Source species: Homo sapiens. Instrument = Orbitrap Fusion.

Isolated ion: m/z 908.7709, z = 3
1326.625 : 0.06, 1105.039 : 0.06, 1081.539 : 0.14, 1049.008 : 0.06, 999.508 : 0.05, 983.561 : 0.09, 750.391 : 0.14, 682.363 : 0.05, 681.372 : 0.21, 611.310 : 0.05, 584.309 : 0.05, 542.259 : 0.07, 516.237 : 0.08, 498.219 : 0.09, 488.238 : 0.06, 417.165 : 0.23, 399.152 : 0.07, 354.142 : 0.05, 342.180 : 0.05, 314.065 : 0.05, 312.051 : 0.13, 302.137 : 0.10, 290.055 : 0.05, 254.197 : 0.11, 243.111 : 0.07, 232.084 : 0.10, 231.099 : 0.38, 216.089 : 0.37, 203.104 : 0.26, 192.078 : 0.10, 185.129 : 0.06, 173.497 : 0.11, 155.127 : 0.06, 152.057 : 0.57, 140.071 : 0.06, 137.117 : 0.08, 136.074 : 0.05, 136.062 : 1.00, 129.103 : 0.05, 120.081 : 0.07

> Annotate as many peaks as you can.
155.127 (y(1)), 254.197 (y(2)), 584.309 (y(5)), 681.372 (y(6)), 1081.539 (y(9)), 1326.625 (y(12)), 1105.039 (y(20)^2+), 231.099 (b(2)), 302.137 (b(3)), 417.165 (b(4)), 516.237 (b(5)), 137.117 (y(1)-18), 750.391 (y(7)-98), 983.561 (y(9)-98), 999.508 (y(19)-98^2+), 399.152 (b(4)-18), 498.219 (b(5)-18), 611.310 (b(6)-18), 682.363 (b(7)-18), 203.104 (a(2)), 488.238 (a(5)), 185.129 (internal LA), 243.111 (internal NQ), 342.180 (internal NQV)

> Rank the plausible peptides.
TEADVLAENQVLDSSAPK[+8.0142]S[+79.9663]PSQDVK[+8.0142] [near certain]

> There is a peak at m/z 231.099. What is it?
Identity of m/z 231.099: b(2) - the first 2 residues (TE), charge 1+.

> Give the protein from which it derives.
FMR1-interacting protein NUFIP1 (NUFIP1, Q9UHK0), residues 385 to 409.